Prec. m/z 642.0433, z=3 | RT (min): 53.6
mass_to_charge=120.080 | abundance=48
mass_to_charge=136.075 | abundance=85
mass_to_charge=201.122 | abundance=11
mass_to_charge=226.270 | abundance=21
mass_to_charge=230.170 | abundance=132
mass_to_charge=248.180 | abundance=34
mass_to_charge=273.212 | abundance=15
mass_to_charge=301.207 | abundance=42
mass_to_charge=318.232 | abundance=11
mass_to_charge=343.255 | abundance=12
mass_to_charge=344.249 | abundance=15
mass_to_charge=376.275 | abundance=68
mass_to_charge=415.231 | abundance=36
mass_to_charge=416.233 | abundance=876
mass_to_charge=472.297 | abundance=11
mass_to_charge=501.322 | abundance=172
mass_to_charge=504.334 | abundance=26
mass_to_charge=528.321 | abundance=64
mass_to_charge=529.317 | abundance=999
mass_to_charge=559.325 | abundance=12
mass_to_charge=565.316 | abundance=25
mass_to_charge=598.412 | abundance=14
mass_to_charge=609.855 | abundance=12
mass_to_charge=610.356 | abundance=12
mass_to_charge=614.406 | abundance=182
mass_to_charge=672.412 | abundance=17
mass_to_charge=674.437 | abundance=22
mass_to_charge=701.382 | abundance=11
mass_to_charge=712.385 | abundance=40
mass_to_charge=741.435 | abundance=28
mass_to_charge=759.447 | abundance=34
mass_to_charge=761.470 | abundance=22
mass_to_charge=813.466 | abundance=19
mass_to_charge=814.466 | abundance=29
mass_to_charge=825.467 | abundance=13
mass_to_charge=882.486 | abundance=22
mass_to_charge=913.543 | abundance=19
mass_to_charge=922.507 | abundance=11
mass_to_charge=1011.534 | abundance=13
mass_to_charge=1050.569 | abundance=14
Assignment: [TMT6plex]-LESLSYQLSGLQK[TMT6plex] 0.90
PTMs: a TMT 6/10/11-plex tag on the N-terminus and a TMT 6/10/11-plex tag on K13 | Molecular formula: C81[13C]8H148N18[15N]2O26 | Theoretical neutral mass: 1923.1083 Da | Intensity explained: 15% | Backbone bonds with an ion: 11 of 12 | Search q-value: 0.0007 | Protein's organism: Homo sapiens | Measured neutral mass: 1923.108 Da | Residues whose order the peaks leave open: G10-L11
Identified fragments: immonium Y = 136.08, whole tag = 230.17, b1 = 343.26, y1 = 376.28, b2 = 472.30, y2 = 504.33, b3 = 559.33, b4 = 672.41, y4 = 674.44, b5-H2O = 741.44, b5 = 759.45, y5 = 761.47, b6 = 922.51, b7 = 1050.57

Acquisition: The sample is from Homo sapiens. The proteins underwent trypsin digestion. Peptides were fragmented with HCD and the spectra were recorded on Orbitrap Fusion.